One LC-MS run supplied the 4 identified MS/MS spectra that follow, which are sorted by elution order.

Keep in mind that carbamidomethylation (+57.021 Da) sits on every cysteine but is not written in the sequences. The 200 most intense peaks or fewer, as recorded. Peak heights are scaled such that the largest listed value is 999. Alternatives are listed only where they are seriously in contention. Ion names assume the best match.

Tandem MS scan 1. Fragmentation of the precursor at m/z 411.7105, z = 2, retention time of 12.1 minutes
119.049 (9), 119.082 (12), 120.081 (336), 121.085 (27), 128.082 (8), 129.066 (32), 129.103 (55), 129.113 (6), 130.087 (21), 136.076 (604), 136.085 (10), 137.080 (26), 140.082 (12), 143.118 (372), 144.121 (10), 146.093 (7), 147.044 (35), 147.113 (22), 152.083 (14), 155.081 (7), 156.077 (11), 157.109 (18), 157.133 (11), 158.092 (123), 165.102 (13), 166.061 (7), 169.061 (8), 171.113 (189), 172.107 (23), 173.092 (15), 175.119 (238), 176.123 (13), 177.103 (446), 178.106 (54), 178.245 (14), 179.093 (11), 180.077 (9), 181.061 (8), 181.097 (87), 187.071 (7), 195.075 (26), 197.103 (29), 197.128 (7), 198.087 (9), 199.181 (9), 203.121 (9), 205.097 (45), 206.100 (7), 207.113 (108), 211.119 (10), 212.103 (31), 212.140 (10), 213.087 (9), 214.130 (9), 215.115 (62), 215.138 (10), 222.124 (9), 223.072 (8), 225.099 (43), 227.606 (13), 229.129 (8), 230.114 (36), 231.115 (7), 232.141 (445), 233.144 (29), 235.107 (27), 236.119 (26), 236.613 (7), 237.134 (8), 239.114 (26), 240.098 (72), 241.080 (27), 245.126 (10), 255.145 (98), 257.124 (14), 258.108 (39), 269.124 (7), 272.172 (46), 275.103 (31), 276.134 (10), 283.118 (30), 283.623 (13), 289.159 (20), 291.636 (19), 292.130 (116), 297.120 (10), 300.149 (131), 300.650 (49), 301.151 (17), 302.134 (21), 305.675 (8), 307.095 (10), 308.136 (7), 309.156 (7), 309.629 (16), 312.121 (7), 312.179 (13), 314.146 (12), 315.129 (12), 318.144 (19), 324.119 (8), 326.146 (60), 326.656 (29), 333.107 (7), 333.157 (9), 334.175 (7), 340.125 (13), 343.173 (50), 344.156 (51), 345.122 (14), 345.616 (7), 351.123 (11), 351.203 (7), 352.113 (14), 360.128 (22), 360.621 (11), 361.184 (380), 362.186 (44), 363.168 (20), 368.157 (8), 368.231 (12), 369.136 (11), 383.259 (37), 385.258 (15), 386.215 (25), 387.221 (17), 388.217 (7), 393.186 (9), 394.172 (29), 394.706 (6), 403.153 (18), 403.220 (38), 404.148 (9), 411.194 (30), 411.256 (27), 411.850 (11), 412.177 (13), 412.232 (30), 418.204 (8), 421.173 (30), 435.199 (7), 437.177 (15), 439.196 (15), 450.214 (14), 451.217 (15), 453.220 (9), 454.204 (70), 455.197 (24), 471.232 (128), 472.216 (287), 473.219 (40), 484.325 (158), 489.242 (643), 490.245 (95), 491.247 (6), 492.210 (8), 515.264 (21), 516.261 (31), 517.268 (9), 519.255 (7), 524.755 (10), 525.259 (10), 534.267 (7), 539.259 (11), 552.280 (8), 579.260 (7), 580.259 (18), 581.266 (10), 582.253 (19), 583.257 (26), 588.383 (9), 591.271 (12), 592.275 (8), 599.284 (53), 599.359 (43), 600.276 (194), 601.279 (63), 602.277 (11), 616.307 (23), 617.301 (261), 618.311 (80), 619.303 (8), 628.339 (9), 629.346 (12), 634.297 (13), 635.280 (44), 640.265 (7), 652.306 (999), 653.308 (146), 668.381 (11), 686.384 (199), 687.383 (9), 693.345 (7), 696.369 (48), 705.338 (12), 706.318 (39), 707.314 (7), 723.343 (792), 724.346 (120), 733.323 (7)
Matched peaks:
- y1 +R, 175.119
- y2 +G, 232.141
- y3 +E, 361.184
- y4 +Q, 489.242
- y4++, 245.126
- y5 +Y, 652.306
- y5++, 326.656
- y6 +A, 723.343
- b2 +VA, 171.113
- b3 +Y, 334.175
- y1-H2O, 157.109
- y1-NH3, 158.092
- y2-H2O, 214.130
- y2-NH3, 215.115
- y3-H2O, 343.173
- y3-NH3, 344.156
- y4-H2O, 471.232
- y4-NH3, 472.216
- y4-H2O++, 236.119
- y4-NH3++, 236.613
- y5-H2O, 634.297
- y5-NH3, 635.280
- y5-NH3++, 318.144
- y6-H2O, 705.338
- y6-NH3, 706.318
- a2, 143.118
- int. EG-H2O, 169.061
- int. EG, 187.071
- int. AY-CO, 207.113
- int. QE-CO, 230.114
- int. AY, 235.107
- int. QE-H2O, 240.098
- int. QE, 258.108
- int. YQ, 292.130
- int. QEG-H2O, 297.120
- int. QEG, 315.129
- int. AYQ, 363.168
- int. YQE, 421.173
- int. AYQE, 492.210
- immonium R, 129.113
- immonium Y, 136.076
- immonium Y M+1, 137.080
- a2 M+1, 144.121
- y1 M+1, 176.123
- int. QE-CO M+1, 231.115
- y2 M+1, 233.144
- y3 M+1, 362.186
- y4-NH3 M+1, 473.219
- y4 M+1, 490.245
- y4 M+2, 491.247
- y5 M+1, 653.308
- y6 M+1, 724.346
Rank 1: VAYQEGR 99%
Precursor mass error: +4.0 ppm

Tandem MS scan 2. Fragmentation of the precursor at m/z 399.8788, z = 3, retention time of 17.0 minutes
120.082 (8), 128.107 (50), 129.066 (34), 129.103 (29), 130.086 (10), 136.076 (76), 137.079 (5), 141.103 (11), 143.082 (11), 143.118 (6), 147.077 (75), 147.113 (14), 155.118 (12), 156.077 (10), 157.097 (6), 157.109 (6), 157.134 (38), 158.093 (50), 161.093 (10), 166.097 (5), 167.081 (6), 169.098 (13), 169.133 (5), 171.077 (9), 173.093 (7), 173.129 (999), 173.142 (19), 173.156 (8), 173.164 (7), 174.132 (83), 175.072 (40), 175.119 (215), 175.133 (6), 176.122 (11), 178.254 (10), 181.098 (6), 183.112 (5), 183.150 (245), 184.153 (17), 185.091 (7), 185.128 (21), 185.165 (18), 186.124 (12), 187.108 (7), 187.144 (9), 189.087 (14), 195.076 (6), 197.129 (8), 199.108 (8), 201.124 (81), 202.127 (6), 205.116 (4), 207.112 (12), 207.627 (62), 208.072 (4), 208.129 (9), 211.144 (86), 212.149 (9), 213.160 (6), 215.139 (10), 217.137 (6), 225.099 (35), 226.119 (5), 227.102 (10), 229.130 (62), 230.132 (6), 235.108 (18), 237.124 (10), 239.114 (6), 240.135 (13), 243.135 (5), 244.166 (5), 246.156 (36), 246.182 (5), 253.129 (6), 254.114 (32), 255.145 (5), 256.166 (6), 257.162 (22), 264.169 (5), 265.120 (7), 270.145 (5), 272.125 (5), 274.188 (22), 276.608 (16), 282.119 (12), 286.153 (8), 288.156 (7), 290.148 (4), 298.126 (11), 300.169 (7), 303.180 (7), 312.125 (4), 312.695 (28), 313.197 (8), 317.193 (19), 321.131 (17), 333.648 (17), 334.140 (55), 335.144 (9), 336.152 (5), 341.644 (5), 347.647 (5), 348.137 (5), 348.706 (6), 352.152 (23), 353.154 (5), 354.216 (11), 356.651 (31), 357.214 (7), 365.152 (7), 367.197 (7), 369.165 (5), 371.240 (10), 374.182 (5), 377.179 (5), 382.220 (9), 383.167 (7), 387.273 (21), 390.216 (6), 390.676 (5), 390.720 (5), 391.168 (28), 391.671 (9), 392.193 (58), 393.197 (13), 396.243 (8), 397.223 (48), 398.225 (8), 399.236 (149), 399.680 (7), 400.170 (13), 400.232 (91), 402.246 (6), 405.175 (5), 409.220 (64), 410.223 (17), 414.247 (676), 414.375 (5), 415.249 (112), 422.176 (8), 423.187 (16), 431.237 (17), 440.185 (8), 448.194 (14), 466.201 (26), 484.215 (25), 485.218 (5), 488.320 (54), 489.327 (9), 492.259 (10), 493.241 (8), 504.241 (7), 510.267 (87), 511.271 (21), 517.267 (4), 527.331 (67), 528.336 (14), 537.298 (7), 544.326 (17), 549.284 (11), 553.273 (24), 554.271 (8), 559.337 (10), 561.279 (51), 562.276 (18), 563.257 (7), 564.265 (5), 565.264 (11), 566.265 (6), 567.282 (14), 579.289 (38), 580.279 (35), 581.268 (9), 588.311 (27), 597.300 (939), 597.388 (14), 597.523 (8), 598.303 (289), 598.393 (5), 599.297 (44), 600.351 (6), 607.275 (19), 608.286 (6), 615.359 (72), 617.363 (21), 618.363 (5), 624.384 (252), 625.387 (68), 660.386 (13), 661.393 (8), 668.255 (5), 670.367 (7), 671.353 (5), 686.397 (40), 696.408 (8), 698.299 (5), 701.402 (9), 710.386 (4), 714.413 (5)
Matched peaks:
- y1 +R, 175.119
- y2 +V, 274.188
- y3 +L, 387.273
- y4 +T, 488.320
- y5 +E, 617.363
- y6 +P, 714.413
- b2 +SH, 225.099
- b3 +G, 282.119
- b4 +T, 383.167
- b5 +T, 484.215
- b6 +P, 581.268
- y1-H2O, 157.109
- y1-NH3, 158.093
- y2-NH3, 257.162
- y6-H2O, 696.408
- y6-H2O++, 348.706
- b5-H2O, 466.201
- b6-H2O, 563.257
- a6, 553.273
- y1 M+1, 176.122
- b5 M+1, 485.218
- y4 M+1, 489.327
- a6 M+1, 554.271
- b6-H2O M+1, 564.265
- y5 M+1, 618.363
Rank 1: SHGTTPETLVR 90%
Precursor mass error: -0.3 ppm
Likely interfering peptide: SISTYAR, charge 2, m/z 399.21; its peaks: b2 201.124, y2 246.156, b3 288.156, y3 409.220, y4 510.267, y5 597.300, y6 710.386

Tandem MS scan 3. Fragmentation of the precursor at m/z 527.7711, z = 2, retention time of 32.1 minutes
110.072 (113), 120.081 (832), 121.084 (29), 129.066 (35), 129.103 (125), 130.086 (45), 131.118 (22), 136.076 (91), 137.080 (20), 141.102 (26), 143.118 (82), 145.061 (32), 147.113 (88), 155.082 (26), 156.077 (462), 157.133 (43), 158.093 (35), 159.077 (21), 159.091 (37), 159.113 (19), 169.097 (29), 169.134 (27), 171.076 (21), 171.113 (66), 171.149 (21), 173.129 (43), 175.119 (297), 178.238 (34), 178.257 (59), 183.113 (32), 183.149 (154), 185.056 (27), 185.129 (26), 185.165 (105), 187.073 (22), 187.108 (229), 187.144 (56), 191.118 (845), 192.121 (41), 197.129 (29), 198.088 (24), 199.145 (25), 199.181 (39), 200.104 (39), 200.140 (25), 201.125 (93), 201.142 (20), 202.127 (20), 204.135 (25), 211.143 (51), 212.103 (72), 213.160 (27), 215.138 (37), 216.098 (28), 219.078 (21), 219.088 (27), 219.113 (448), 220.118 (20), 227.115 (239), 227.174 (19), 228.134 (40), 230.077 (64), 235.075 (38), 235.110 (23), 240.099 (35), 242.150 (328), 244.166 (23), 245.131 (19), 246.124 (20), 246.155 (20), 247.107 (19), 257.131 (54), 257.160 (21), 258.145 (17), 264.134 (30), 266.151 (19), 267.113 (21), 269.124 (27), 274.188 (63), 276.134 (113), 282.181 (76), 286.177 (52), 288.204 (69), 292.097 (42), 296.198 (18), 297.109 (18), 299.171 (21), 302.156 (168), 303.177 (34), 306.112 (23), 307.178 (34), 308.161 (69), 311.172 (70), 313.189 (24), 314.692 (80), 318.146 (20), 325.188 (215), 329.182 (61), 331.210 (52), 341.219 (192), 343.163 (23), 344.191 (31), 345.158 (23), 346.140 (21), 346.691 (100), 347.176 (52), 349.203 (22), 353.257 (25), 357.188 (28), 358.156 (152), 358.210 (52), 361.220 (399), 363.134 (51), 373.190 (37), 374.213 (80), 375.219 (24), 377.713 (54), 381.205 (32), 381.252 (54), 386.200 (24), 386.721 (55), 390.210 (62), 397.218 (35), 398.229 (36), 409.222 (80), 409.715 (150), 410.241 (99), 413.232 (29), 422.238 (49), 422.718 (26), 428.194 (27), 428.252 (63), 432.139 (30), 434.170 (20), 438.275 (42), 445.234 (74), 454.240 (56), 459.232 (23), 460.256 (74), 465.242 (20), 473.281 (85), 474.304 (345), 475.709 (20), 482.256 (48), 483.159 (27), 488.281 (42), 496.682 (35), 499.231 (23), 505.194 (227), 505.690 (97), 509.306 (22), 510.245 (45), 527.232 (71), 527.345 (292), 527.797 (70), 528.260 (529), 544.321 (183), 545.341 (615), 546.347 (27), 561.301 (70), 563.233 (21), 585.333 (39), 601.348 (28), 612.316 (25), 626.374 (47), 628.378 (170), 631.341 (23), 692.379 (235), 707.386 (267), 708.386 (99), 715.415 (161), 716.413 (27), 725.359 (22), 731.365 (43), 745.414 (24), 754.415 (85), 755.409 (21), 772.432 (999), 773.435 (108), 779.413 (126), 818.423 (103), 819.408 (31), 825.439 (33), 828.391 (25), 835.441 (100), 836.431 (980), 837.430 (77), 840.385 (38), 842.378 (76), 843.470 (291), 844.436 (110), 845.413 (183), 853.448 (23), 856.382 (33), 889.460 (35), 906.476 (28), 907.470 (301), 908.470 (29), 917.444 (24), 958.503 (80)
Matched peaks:
- y1 +R, 175.119
- y2 +V, 274.188
- y3 +S, 361.220
- y4 +I, 474.304
- y5 +A, 545.341
- y6 +M[Oxidation], 692.379
- y6++, 346.691
- y7 +S, 779.413
- y7++, 390.210
- y8 +G, 836.431
- y9 +A, 907.470
- y9++, 454.240
- b2 +FA, 219.113
- b3 +G, 276.134
- y1-NH3, 158.093
- y2-NH3, 257.160
- y3-NH3, 344.191
- y6-CH4SO, 628.378
- y6-CH4SO++, 314.692
- y7-CH4SO, 715.415
- y7-CH4SO++, 358.210
- y7-H2O++, 381.205
- y8-CH4SO, 772.432
- y8-H2O, 818.423
- y8-NH3, 819.408
- y8-H2O++, 409.715
- y9-CH4SO, 843.470
- y9-H2O, 889.460
- y9-CH4SO++, 422.238
- y9-H2O++, 445.234
- b4-H2O, 345.158
- b6-H2O, 563.233
- a2, 191.118
- int. AG, 129.066
- int. GS, 145.061
- int. AI-CO, 157.133
- int. SV-CO, 159.113
- int. SV-H2O, 169.097
- int. IS-CO, 173.129
- int. IS-H2O, 183.113
- int. AI, 185.129
- int. SV, 187.108
- int. AGS-H2O, 198.088
- int. IS, 201.125
- int. AGS, 216.098
- int. M[Oxidation]A, 219.078
- int. SM[Oxidation], 235.075
- int. GSM[Oxidation], 292.097
- int. SM[Oxidation]A, 306.112
- int. AGSM[Oxidation], 363.134
- immonium F, 120.081
- immonium F M+1, 121.084
- a2 M+1, 192.121
- int. IS M+1, 202.127
- b2 M+1, 220.118
- y5 M+1, 546.347
- y7-CH4SO M+1, 716.413
- y8-CH4SO M+1, 773.435
- y8 M+1, 837.430
- y9 M+1, 908.470
Rank 1: FAGSM[Oxidation]AISVR 99%
Precursor mass error: -0.1 ppm
Likely interfering peptide: FAQYAVAGAR, charge 2, m/z 527.28; its peaks: y2 246.155, y3 303.177, y4 374.213, y5 473.281, y6 544.321, y7 707.386, y8 835.441, y9 906.476

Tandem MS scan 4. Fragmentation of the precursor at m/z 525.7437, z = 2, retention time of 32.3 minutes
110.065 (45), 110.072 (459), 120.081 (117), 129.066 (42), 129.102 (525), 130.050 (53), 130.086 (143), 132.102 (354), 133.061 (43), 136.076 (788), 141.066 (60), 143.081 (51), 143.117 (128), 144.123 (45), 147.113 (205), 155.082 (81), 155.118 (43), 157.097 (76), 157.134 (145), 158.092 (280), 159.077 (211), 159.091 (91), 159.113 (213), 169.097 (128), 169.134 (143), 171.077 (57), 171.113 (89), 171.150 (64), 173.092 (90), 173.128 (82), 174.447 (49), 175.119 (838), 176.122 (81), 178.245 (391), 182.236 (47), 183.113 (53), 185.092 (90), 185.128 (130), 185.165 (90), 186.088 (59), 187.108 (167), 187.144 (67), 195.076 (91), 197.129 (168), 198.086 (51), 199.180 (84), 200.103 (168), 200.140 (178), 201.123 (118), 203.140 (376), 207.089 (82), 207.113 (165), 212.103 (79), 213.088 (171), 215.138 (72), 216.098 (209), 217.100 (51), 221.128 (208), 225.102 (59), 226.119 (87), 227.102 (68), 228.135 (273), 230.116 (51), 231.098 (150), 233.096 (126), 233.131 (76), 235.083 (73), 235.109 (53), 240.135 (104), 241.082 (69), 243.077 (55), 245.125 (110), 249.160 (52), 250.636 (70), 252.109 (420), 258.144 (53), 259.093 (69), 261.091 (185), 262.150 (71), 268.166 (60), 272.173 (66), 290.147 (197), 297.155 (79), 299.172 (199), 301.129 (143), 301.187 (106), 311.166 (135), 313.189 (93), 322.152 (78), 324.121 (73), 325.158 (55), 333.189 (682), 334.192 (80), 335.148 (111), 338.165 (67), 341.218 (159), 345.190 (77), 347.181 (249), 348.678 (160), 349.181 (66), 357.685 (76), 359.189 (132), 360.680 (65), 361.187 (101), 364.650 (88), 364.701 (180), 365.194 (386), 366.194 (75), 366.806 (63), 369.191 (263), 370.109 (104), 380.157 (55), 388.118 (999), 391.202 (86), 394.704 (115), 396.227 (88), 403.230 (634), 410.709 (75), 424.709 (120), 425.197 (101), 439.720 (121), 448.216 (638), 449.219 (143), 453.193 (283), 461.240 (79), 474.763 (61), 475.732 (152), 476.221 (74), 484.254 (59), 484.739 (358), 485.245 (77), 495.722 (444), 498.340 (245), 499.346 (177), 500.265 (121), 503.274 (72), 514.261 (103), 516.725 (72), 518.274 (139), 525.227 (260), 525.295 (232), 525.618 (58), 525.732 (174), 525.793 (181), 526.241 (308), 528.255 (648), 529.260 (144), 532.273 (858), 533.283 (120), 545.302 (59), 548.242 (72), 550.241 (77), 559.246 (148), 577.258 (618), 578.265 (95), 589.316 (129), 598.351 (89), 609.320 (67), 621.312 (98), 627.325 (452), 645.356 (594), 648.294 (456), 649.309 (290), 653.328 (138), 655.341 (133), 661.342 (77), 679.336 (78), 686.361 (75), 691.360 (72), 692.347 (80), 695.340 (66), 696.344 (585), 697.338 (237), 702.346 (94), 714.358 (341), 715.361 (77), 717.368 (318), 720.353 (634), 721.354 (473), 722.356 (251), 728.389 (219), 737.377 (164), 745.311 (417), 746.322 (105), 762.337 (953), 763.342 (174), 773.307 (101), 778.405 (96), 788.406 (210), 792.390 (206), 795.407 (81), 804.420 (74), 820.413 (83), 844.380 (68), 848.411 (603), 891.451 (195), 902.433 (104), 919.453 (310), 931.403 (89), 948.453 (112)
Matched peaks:
- y1 +R, 175.119
- y2 +D, 290.147
- y3 +L, 403.230
- y4 +E, 532.273
- y5 +L, 645.356
- y6 +M[Oxidation], 792.390
- b2 +EE, 259.093
- y1-NH3, 158.092
- y4-H2O, 514.261
- y6-CH4SO, 728.389
- b2-H2O, 241.082
- b3-H2O, 388.118
- b6-CH4SO, 697.338
- a2, 231.098
- y1 M+1, 176.122
Rank 1: EEM[Oxidation]LELDR 99%
Precursor mass error: +2.8 ppm

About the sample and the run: Organism: Moorella thermoacetica ATCC 39073. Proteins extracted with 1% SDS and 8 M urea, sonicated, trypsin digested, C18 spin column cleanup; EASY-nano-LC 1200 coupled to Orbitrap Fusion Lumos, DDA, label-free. Conditions of this sample: strain: ATCC 39073. Protein cleavage by trypsin. The instrument was Orbitrap Fusion Lumos, and the fragmentation method was HCD.